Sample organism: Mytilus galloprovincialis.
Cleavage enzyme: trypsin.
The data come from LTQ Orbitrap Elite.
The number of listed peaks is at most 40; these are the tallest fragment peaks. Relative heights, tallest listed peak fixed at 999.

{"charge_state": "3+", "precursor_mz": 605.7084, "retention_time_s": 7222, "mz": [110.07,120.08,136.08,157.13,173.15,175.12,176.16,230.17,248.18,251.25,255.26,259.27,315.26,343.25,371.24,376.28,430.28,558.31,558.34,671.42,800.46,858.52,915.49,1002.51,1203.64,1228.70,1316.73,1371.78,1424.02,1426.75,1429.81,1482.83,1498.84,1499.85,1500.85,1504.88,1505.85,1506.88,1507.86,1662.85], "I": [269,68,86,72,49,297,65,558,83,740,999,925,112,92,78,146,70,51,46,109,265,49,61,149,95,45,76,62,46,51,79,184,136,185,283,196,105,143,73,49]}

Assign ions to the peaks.
  175.12 y1+ +R
  430.28 y4+ +AAI
  558.34 y5+ +Q
  671.42 y6+ +I
  800.46 y7+ +E
  915.49 y8+ +D
  1002.51 y9+ +S
  343.25 b1+ +(+229.16)-L
  315.26 a1+
  230.17 tag ion

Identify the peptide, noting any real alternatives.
{"(+229.16)-LLK(+229.16)SDEIQAAIR": "almost certain"}

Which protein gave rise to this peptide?
Large subunit ribosomal protein L4e (MGAL_10B017633, A0A8B6BT14), residues 660 to 671.

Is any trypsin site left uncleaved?
Yes, 1; the enzyme did not cut after K3.

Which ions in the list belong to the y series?
y1, y4, y5, y6, y7, y8 and y9.

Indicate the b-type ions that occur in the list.
b1.